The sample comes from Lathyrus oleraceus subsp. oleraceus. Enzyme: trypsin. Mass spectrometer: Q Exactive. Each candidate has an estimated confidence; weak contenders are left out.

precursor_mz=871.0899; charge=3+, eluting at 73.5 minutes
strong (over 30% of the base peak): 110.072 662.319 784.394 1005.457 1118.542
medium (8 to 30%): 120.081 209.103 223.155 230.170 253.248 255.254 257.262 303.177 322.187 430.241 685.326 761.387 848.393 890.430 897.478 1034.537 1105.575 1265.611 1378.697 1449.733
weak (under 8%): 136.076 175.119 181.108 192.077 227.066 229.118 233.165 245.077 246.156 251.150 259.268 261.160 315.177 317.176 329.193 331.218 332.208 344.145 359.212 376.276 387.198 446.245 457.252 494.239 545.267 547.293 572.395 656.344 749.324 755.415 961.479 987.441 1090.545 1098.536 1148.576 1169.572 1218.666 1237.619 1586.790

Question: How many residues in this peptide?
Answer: Length: 21 residues.

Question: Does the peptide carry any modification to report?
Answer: Yes, record a TMT 6/10/11-plex tag on the N-terminus, oxidation on M16 and oxidation on M19.

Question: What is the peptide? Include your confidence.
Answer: {"(+229.16)-ESTDVEDLFIAHIVGM(+15.99)DTM(+15.99)AR": "secure, 99%"}

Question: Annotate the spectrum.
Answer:
110.072 → imm. H
120.081 → imm. F
175.119 → y1
181.108 → internal-AH-CO
209.103 → internal-AH
223.155 → internal-HI-CO
227.066 → internal-ED-H2O
229.118 → internal-VE
230.170 → tag ion
233.165 → internal-LF-CO
245.077 → internal-ED
246.156 → y2
251.150 → internal-HI
261.160 → internal-LF
322.187 → internal-IAH
329.193 → y3-CH4SO
331.218 → a1
344.145 → internal-DVE
359.212 → b1
430.241 → y4-CH4SO
446.245 → b2
494.239 → y4
545.267 → y5-CH4SO
547.293 → b3
662.319 → b4
749.324 → y7-CH4SO
761.387 → b5
848.393 → y8-CH4SO
890.430 → b6
961.479 → y9-CH4SO
987.441 → b7-H2O
1005.457 → b7
1090.545 → a8
1098.536 → y10-CH4SO
1118.542 → b8
1169.572 → y11-CH4SO
1237.619 → a9
1265.611 → b9
1378.697 → b10
1449.733 → b11
1586.790 → b12

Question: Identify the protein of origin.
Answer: Xylose isomerase (KIW84_040385, A0A9D4XA28, Pisum sativum), residues 388 to 408.

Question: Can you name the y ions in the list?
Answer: y1, y2 and y4.